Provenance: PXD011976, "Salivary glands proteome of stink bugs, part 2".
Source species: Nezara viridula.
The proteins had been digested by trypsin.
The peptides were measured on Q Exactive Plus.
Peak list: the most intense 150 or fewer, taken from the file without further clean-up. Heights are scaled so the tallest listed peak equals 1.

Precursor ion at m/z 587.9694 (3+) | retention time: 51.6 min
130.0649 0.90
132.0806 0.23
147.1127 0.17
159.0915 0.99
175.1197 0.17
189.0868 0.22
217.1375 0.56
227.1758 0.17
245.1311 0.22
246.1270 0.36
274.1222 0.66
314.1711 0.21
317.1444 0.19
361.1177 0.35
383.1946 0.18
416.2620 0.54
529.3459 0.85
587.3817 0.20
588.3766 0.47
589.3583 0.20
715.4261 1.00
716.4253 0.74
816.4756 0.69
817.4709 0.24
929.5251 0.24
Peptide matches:
1. STQLDTNWTWLQIR 0.99
Modified residues: none
Chemical formula: C79H120N22O24
Theoretical neutral mass: 1760.8846 Da
Mass error: +1.0 ppm
Share of listed intensity explained: 50%
Organism: Nezara viridula
Order not shown by the fragments: S1-T2, L4-W8, Q12-I13
Fragment matches:
175.1197: y_1
416.2620: y_3
529.3459: y_4
715.4261: y_5
816.4756: y_6
189.0868: b_2
317.1444: b_3
159.0915: imm(W)
716.4253: y_5 iso1